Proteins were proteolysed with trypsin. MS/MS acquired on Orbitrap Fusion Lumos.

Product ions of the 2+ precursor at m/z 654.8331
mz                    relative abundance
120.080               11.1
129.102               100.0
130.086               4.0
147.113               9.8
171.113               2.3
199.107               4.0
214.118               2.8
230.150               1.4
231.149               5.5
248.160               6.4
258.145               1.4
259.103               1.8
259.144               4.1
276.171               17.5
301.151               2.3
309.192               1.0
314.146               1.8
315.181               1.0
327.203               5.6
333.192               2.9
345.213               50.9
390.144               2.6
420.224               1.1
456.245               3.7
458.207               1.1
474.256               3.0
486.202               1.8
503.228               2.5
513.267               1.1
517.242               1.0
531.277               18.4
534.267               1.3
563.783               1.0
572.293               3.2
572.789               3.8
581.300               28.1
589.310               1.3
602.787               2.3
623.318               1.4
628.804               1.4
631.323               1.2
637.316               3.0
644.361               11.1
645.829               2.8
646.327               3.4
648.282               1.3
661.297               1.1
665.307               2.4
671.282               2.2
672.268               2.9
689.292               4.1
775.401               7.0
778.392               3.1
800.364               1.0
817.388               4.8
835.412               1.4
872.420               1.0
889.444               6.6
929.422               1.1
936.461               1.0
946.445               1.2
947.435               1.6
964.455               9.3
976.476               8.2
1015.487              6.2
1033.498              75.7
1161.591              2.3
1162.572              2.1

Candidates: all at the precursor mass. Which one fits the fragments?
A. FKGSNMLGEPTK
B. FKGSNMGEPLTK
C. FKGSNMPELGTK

FKGSNMLGEPTK (A). Number of matched b and y ions: 20 for A, 15 for B and 15 for C.

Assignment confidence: 99%
Peak identities:
| m/z | ion |
|---|---|
| 120.08 | immonium F |
| 129.10 | y1-H2O+ |
| 130.09 | y1-NH3+ |
| 147.11 | y1+ |
| 171.11 | int(LG) |
| 199.11 | int(PT) |
| 230.15 | y2-H2O+ |
| 248.16 | y2+ |
| 259.10 | int(GSN) |
| 259.14 | b2-NH3+ |
| 276.17 | b2+ |
| 315.18 | b3-H2O+ |
| 327.20 | y3-H2O+ |
| 333.19 | b3+ |
| 345.21 | y3+ |
| 390.14 | int(GSNM) |
| 420.22 | b4+ |
| 456.25 | y4-H2O+ |
| 474.26 | y4+ |
| 513.27 | y5-H2O+ |
| 517.24 | b5-NH3+ |
| 531.28 | y5+ |
| 534.27 | b5+ |
| 572.29 | y11-H2O++ |
| 572.79 | y11-NH3++ |
| 581.30 | y11++ |
| 637.32 | a6+ |
| 644.36 | y6+ |
| 645.83 | precursor-H2O++ |
| 646.33 | precursor-NH3++ |
| 648.28 | b6-NH3+ |
| 665.31 | b6+ |
| 775.40 | y7+ |
| 778.39 | b7+ |
| 835.41 | b8+ |
| 872.42 | y8-NH3+ |
| 889.44 | y8+ |
| 936.46 | a9+ |
| 946.45 | b9-H2O+ |
| 947.44 | b9-NH3+ |
| 964.46 | b9+ |
| 976.48 | y9+ |
| 1015.49 | y10-H2O+ |
| 1033.50 | y10+ |
| 1161.59 | y11+ |